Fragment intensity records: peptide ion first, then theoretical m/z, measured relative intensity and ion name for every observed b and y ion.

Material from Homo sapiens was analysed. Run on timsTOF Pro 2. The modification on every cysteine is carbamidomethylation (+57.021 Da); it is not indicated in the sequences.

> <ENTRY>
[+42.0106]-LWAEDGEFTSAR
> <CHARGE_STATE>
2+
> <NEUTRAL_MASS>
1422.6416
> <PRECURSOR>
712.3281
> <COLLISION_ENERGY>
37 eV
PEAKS
342.181 [285] = b2
413.218 [500] = b3
767.368 [527] = y7
882.395 [587] = y8
1011.438 [999] = y9
1082.475 [368] = y10

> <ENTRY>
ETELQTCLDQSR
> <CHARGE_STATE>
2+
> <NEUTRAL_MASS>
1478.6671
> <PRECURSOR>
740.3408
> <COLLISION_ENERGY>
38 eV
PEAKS
601.283 [868] = b5
618.321 [934] = y5
778.351 [878] = y6
862.361 [570] = b7
879.399 [644] = y7
1007.457 [551] = y8
1120.542 [654] = y9
1249.584 [999] = y10

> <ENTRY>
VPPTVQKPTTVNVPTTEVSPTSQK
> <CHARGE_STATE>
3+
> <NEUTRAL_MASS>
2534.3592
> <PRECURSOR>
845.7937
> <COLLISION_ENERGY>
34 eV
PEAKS
362.203 [505] = y3
539.275 [500] = y10²⁺
560.304 [632] = y5
574.837 [849] = b11²⁺
587.801 [999] = y11²⁺
622.356 [819] = b6
631.859 [578] = b12²⁺
637.335 [530] = y12²⁺
681.393 [680] = b13²⁺
875.447 [602] = y8
976.495 [800] = y9
1077.542 [54] = y10
1170.126 [475] = y22²⁺
1174.595 [650] = y11
1262.710 [439] = b12

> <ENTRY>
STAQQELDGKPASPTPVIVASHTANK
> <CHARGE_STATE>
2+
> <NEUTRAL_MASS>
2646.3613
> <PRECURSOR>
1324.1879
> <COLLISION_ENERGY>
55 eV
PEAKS
433.241 [806] = y4
645.284 [879] = b6
657.331 [566] = y6
758.368 [915] = b7
873.395 [999] = b8
1039.589 [397] = y10
1334.743 [265] = y13
1589.865 [746] = y16

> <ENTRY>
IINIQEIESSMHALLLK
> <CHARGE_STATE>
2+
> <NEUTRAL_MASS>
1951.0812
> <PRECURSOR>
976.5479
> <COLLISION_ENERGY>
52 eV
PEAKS
260.197 [293] = y2
341.218 [999] = b3
454.302 [310] = b4
486.365 [222] = y4
557.402 [189] = y5
582.361 [414] = b5
694.461 [254] = y6
711.404 [417] = b6
824.488 [367] = b7
825.502 [378] = y7
912.534 [322] = y8
953.530 [225] = b8
999.566 [275] = y9
1128.608 [266] = y10
1241.692 [163] = y11
1370.735 [198] = y12
1498.793 [27] = y13

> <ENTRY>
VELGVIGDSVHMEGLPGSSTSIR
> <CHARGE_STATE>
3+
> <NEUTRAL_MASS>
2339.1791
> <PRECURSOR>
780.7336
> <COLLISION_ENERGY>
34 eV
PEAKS
342.202 [156] = b3
399.224 [261] = b4
476.283 [181] = y4
498.292 [277] = b5
611.376 [398] = b6
707.368 [226] = y7
779.388 [436] = y15²⁺
804.421 [197] = y8
865.412 [999] = y17²⁺
917.505 [188] = y9
921.954 [407] = y18²⁺
971.489 [204] = y19²⁺
974.527 [347] = y10
983.483 [452] = b20²⁺
999.999 [223] = y20²⁺
1056.541 [461] = y21²⁺
1103.569 [181] = y11
1371.669 [318] = y13